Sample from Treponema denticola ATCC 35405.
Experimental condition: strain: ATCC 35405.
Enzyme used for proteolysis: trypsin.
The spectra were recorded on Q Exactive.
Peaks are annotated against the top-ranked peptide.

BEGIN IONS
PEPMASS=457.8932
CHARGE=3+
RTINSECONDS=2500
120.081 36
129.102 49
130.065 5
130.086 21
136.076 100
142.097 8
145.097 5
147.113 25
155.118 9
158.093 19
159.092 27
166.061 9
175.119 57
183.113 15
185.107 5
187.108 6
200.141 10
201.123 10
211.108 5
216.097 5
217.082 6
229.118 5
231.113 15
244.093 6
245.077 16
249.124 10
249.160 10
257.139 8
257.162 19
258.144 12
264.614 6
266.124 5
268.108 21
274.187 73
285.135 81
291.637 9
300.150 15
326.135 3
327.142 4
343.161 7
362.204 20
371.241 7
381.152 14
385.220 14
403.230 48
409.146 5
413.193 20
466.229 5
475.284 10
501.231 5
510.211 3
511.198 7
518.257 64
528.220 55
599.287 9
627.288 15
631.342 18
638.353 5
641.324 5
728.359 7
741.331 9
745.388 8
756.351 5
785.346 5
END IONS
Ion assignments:
- y1 +R, 175.119
- y2 +V, 274.187
- y3 +E, 403.230
- y4 +D, 518.257
- y5 +I, 631.342
- y6 +N, 745.388
- b2 +FH, 285.135
- b3 +Q, 413.193
- b4 +D, 528.220
- b4^2, 264.614
- b5 +V, 627.288
- b6 +N, 741.331
- y1-NH3, 158.093
- y2-NH3, 257.162
- y3-H2O, 385.220
- y4-NH3, 501.231
- y6-NH3, 728.359
- b4-H2O, 510.211
- b4-NH3, 511.198
- a2, 257.139
- internal ID-CO, 201.123
- internal QD-CO, 216.097
- internal DE-CO, 217.082
- internal ID, 229.118
- internal QD, 244.093
- internal DE, 245.077
- internal HQ, 266.124
- internal QDV, 343.161
- internal HQD, 381.152
- imm. F, 120.081
Assignment: FHQDVNIDEVR
Match confidence: firm, 99%
Mods: none | Formula: C59H90N18O20 | Error: -0.1 ppm | Share of listed intensity explained: 57% | Bond coverage: 9 of 10 | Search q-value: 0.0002 | Order not shown by the fragments: F1-H2